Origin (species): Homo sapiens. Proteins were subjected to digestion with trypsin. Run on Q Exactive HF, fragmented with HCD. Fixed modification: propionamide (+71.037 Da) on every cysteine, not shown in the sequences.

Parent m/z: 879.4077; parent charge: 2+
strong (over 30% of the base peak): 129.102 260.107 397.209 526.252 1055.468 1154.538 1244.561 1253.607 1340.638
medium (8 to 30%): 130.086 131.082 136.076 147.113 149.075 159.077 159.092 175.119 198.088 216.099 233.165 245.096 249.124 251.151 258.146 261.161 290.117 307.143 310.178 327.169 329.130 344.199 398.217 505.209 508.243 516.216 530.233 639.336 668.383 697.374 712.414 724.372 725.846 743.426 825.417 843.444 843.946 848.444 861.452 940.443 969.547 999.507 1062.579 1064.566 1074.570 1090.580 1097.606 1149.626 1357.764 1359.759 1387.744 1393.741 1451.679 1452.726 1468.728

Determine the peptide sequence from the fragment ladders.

The precursor at m/z 879.4077, charge 2+, has a neutral mass of 1756.801 Da.

The y-ion series, read from the C-terminus, with a start of 19.018 (water plus a proton):
y1 147.113: +128.095 = K
y2 310.178: +163.065 = Y
y3 397.209: +87.031 = S
y4 526.252: +129.043 = E
y5 639.336: +113.084 = L/I
y6 825.417: +186.081 = W
y7 940.443: +115.026 = D
y8 1055.468: +115.025 = D
y9 1154.538: +99.070 = V
y10 1253.607: +99.069 = V
y11 1340.638: +87.031 = S
Gap from the last y ion to MH+: 417.17 = a gap, left open

Reading the b ions from the N-terminus, with a proton (1.007) as the start:
b2 159.077: +158.070 = possibly A + S, or G + T
b3 290.117: +131.040 = M
b5 505.209: +215.092 = possibly N + T, or Q + S

Joining the ladders at b 290.117 and y 1340.638: 128.06 = Q

From these steps alone: [158.070 Da]MQSVVDDWLESYK. L = Leu or Ile.

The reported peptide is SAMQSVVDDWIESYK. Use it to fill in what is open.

- SA: calculated 158.069, observed 158.070
Its calculated mass is 1756.798 Da, and the precursor gives 1756.801.

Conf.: 99%
Annotated peaks: y1-H2O 129.102, y1-NH3 130.086, a2 131.082, immonium Y 136.076, y1 147.113, b2 159.077, immonium W 159.092, internal QS-H2O 198.088, internal QS 216.099, internal MQ 260.107, b3 290.117, y2 310.178, y3 397.209, b5 505.209, y4-H2O 508.243, y4 526.252, y5 639.336, y12-H2O++ 725.846, y6 825.417, y7 940.443, y8 1055.468, y9 1154.538, y10 1253.607, y11 1340.638, y12-NH3 1451.679